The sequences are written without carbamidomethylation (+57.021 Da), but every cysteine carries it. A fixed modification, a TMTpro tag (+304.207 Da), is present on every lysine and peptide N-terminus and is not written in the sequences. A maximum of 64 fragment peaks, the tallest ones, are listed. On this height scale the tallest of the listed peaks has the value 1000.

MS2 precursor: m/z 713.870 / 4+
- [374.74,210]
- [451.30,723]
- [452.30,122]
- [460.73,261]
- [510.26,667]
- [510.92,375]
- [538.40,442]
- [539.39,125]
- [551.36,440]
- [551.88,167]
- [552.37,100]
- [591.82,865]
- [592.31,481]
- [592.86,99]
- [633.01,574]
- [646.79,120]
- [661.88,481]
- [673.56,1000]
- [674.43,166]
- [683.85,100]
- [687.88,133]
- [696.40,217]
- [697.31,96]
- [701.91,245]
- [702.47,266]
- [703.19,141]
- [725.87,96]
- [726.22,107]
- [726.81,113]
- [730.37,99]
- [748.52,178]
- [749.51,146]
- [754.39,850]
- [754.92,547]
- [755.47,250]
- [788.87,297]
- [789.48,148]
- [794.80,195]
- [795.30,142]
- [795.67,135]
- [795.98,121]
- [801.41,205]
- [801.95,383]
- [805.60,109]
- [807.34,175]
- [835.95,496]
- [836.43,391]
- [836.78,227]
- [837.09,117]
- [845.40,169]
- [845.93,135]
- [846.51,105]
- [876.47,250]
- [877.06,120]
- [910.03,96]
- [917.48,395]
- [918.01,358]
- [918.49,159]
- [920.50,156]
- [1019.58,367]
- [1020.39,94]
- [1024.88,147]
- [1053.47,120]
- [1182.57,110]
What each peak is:
451.30,y1 +K
538.40,y2 +S
748.52,y4 +PL
805.60,y5 +G
551.36,y8++ +PQA
633.01,y9++ +Y
726.22,y11++ +GE
754.39,y12++ +G
835.95,y13++ +Y
917.48,y14++ +Y
807.34,b5
920.50,b6 +L
1019.58,b7 +V
1182.57,b8 +Y
701.91,b10++ +YG
794.80,b12++ +GE
1024.88,b16++
789.48,b5-H2O
730.37,b11++ or y4-H2O
876.47,y6 or b13++
452.30,y1 iso1
539.39,y2 iso1
1020.39,b7 iso1
Putative IDs: {"NSDADLVYYGGEYPQAGPLSK": "99%"}
Modifications: only the fixed ones
Molecular formula: C116[13C]14H196N26[15N]4O41
Calculated mass: 2851.4525 Da
Bonds covered: 12 of 20
From protein: Branched-chain amino acid ABC transporter, amino acid-binding protein (KY5_1964, A0A291Q5U5)
Taxon: Streptomyces formicae
Order not fixed by the main ion series: N1-D5, G11-E12, P14-A16, P18-L19

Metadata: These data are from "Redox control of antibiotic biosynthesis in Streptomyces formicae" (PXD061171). Origin (species): Streptomyces formicae. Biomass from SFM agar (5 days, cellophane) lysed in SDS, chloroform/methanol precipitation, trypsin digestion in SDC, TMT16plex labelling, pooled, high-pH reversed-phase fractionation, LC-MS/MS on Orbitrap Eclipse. Sample conditions: material: whole-cell biomass; medium: SFM agar; time: 5 days growth. Proteins were proteolysed with trypsin. Spectra were recorded on Orbitrap Eclipse using CID fragmentation. Expect fragment mass errors of up to 0.5 m/z.